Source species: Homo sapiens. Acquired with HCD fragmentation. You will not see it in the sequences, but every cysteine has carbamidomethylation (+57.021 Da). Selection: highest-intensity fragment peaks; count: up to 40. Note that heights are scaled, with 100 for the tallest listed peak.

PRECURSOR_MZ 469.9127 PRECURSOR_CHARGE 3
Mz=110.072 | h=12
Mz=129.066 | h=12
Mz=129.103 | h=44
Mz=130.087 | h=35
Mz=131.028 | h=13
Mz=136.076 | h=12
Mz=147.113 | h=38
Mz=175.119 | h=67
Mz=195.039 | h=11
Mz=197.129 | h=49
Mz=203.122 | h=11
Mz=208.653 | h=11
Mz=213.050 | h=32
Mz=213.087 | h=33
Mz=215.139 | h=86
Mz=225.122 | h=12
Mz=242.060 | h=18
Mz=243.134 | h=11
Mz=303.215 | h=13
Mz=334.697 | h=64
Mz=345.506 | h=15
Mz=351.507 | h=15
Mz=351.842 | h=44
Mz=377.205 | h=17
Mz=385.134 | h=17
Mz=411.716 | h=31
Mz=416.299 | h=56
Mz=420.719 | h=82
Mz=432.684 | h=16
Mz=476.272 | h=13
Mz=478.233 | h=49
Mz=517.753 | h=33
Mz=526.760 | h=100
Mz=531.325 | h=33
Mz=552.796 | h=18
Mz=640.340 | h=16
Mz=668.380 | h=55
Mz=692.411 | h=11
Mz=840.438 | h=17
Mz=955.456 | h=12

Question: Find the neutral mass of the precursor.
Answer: The value is 1406.716 Da, the product of (m/z − 1.00728) and 3.

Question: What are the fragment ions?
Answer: 110.072 = imm. H | 175.119 = y1 | 208.653 = y3^2 | 213.087 = internal PD | 215.139 = a2 | 225.122 = b2-H2O | 243.134 = b2 | 303.215 = y2 | 334.697 = y5^2 | 351.507 = y9^3 | 385.134 = internal PDGD | 411.716 = y7-H2O^2 | 416.299 = y3 | 420.719 = y7^2 | 478.233 = y8^2 | 517.753 = y9-H2O^2 | 526.760 = y9^2 | 531.325 = y4 | 668.380 = y5 | 840.438 = y7 | 955.456 = y8

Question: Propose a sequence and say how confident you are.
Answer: EILPDGDHDLKR
Reliability: secure